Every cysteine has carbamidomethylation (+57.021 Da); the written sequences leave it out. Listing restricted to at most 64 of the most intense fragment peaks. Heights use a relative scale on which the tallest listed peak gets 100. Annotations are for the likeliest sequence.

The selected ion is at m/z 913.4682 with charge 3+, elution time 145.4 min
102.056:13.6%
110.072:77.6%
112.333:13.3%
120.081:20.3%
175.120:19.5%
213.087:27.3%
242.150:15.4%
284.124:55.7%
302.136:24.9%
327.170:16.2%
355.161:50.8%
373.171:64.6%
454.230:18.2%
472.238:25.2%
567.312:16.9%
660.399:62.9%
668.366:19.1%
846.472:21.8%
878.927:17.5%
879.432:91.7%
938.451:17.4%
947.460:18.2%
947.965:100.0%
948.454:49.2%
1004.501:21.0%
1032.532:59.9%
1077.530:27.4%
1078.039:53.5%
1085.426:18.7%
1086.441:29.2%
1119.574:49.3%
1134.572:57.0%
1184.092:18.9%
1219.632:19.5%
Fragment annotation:
m/z 102.056: a1
m/z 110.072: imm. H
m/z 120.081: imm. F
m/z 175.120: y1
m/z 213.087: b2-H2O
m/z 242.150: AAV internal
m/z 284.124: b3-H2O
m/z 302.136: b3
m/z 355.161: b4-H2O
m/z 373.171: b4
m/z 454.230: b5-H2O
m/z 472.238: b5
m/z 567.312: b6-H2O
m/z 660.399: y6
m/z 846.472: y8
m/z 878.927: y17²⁺
m/z 938.451: y18-H2O²⁺
m/z 947.460: y18²⁺
m/z 1032.532: y9
m/z 1077.530: y20²⁺
m/z 1078.039: y20²⁺ iso1
m/z 1119.574: y10
Suggested sequence: ETAAVIFLHGLGDTGHSWADALSTIR
Reliability: 90%
Lower-ranked matches: nothing close
Elemental formula: C122H188N34O38
Bond coverage: 11 of 25
Source protein: Acyl-protein thioesterase 2 (LYPLA2, O95372)
Position in protein: 23-48
Organism: Homo sapiens
Precursor neutral mass: 2737.383 Da

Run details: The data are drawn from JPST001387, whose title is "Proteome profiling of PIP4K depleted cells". Sample organism: Homo sapiens. Conditions of this sample: strain: U2OS; material: cells. Cleaved with trypsin. Recorded on Q Exactive.